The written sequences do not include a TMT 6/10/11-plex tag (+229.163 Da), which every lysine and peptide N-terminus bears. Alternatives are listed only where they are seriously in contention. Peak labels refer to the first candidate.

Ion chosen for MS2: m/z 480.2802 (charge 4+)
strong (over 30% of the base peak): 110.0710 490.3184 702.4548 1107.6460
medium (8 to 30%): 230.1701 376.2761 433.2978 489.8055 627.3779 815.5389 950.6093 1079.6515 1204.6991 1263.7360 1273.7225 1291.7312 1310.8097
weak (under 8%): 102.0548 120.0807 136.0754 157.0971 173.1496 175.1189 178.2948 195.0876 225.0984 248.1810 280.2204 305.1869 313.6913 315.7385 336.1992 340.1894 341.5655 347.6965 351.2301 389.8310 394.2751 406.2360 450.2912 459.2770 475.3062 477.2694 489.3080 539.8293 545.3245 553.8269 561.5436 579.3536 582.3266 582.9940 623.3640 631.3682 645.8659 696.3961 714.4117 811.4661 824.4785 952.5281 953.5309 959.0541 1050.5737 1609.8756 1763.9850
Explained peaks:
- y1 +K, 376.2761
- y2 +G, 433.2978
- y3 +G, 490.3184
- y4 +H, 627.3779
- y5 +S, 714.4117
- y6 +P, 811.4661
- y6++, 406.2360
- b2 +KD, 702.4548
- b3 +L, 815.5389
- b4++ +Y, 489.8055
- b5 +E, 1107.6460
- b6 +P, 1204.6991
- b7 +S, 1291.7312
- y5-H2O, 696.3961
- b5-H2O++, 545.3245
- b7-H2O, 1273.7225
- a5, 1079.6515
- a7, 1263.7360
- int(HG), 195.0876
- int(SH), 225.0984
- E immonium, 102.0548
- H immonium, 110.0710
- Y immonium, 136.0754
- tag ion, 230.1701
ID: KDLYEPSHGGK [almost certain]
Error: -0.6 ppm | Matched intensity: 80% | Bond coverage: 9 of 10

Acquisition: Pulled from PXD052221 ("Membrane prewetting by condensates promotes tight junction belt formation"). Sample origin: Canis lupus familiaris. Sample conditions: strain: MDCK-II. Protease for the digest: trypsin. These spectra were measured on Orbitrap Fusion Lumos.